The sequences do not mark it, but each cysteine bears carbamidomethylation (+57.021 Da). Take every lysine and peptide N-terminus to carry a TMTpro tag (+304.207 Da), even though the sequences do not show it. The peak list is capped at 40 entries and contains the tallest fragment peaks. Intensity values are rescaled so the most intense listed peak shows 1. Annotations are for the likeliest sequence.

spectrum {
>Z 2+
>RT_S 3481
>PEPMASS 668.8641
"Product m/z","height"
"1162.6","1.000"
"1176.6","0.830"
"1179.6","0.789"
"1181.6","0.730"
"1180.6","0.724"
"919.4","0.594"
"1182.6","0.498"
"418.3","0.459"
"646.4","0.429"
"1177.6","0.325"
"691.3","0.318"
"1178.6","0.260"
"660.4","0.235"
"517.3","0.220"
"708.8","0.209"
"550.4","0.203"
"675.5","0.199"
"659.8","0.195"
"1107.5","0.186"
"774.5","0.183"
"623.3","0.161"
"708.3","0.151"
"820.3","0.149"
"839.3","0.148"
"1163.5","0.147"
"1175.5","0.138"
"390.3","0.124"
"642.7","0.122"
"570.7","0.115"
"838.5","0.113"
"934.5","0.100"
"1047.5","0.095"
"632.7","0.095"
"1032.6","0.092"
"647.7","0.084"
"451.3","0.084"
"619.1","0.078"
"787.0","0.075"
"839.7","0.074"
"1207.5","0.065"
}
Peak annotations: y5 at 691.3, y6 +E at 820.3, y7 +V at 919.4, b1 +I at 418.3, b2 +V at 517.3, b3 +E at 646.4, b4 +Q at 774.5, b5 +C at 934.5, b6 +L at 1047.5, b7 +D at 1162.6, y7-H2O 2+ at 451.3, a1 at 390.3, p-H2O 2+ at 659.8, b7 M+1 at 1163.5
Peptide matches:
- IVEQCLDR: 0.99
PTMs: only the fixed ones
Monoisotopic mass: 1335.7141 Da
Backbone bonds with an ion: 7 of 7
Protein match: NADH-quinone oxidoreductase subunit D (nuoD, A0A291QDT1)
Position in protein: 308-315
Protein's organism: Streptomyces formicae
Residues the ladder does not order: none

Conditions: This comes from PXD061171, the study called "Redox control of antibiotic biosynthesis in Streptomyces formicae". The biological source of the sample is Streptomyces formicae. Sample conditions: material: whole-cell biomass; medium: SFM agar; time: 5 days growth. Peptides were produced with trypsin as the protease. The instrument was Orbitrap Eclipse, and the fragmentation method was CID. The fragment scans are low resolution (about ±0.5 m/z).